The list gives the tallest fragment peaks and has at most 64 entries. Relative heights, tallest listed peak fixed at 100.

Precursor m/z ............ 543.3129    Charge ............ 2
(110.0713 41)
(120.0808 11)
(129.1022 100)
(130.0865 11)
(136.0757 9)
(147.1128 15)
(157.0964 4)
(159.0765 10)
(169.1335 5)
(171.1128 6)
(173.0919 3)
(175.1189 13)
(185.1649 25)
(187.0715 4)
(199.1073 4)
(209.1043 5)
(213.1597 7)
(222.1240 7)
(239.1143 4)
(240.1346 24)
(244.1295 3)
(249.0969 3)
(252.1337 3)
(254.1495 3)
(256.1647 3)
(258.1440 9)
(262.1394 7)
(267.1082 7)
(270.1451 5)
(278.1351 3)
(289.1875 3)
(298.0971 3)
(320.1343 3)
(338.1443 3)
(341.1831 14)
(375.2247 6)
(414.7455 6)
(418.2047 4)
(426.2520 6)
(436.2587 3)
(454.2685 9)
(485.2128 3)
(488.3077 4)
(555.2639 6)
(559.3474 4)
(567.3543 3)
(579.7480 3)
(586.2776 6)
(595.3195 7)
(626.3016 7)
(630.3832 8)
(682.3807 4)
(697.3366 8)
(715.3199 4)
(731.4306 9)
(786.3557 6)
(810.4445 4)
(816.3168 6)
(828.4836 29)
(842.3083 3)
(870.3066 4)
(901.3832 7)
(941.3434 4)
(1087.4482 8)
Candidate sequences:
* EKPTAALLDK | 0.99
Monoisotopic mass: 1084.6128 Da | Precursor error: -1.5 ppm | Intensity explained: 49% | Backbone bonds with an ion: 8 of 9 | Protein's organism: Oryctolagus cuniculus | Stretches of unproven order: E1-K2
Fragment assignments:
(110.0713 41) <unknown>
(120.0808 11) <unknown>
(129.1022 100) <y1-H2O>
(130.0865 11) <y1-NH3>
(136.0757 9) <unknown>
(147.1128 15) <y1>
(157.0964 4) <unknown>
(159.0765 10) <unknown>
(169.1335 5) <unknown>
(171.1128 6) <unknown>
(173.0919 3) <unknown>
(175.1189 13) <unknown>
(185.1649 25) <unknown>
(187.0715 4) <unknown>
(199.1073 4) <unknown>
(209.1043 5) <unknown>
(213.1597 7) <unknown>
(222.1240 7) <unknown>
(239.1143 4) <unknown>
(240.1346 24) <b2-H2O>
(244.1295 3) <y2-H2O>
(249.0969 3) <unknown>
(252.1337 3) <PTA-H2O internal>
(254.1495 3) <unknown>
(256.1647 3) <AAL internal>
(258.1440 9) <b2>
(262.1394 7) <y2>
(267.1082 7) <unknown>
(270.1451 5) <PTA internal>
(278.1351 3) <unknown>
(289.1875 3) <unknown>
(298.0971 3) <unknown>
(320.1343 3) <unknown>
(338.1443 3) <unknown>
(341.1831 14) <PTAA internal>
(375.2247 6) <y3>
(414.7455 6) <y8++>
(418.2047 4) <unknown>
(426.2520 6) <unknown>
(436.2587 3) <unknown>
(454.2685 9) <PTAAL internal>
(485.2128 3) <unknown>
(488.3077 4) <y4>
(555.2639 6) <unknown>
(559.3474 4) <y5>
(567.3543 3) <PTAALL internal>
(579.7480 3) <unknown>
(586.2776 6) <unknown>
(595.3195 7) <unknown>
(626.3016 7) <unknown>
(630.3832 8) <y6>
(682.3807 4) <unknown>
(697.3366 8) <unknown>
(715.3199 4) <unknown>
(731.4306 9) <y7>
(786.3557 6) <unknown>
(810.4445 4) <unknown>
(816.3168 6) <unknown>
(828.4836 29) <y8>
(842.3083 3) <unknown>
(870.3066 4) <unknown>
(901.3832 7) <unknown>
(941.3434 4) <unknown>
(1087.4482 8) <unknown>
Probably mixed in: HEAFESDLAAHQDR, charge 3, m/z 542.58; its peaks: y1 = 175.1189, b2 = 267.1082, b3 = 338.1443, y3 = 418.2047, b4 = 485.2128, y4 = 555.2639, y5 = 626.3016, y6 = 697.3366, b7 = 816.3168

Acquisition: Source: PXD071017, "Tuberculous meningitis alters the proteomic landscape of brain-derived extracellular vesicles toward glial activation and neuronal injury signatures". This sample is of Oryctolagus cuniculus origin. Recorded for this sample: material: brain-derived extracellular vesicles. Digestion was done with trypsin. Instrument used: Orbitrap Exploris 240.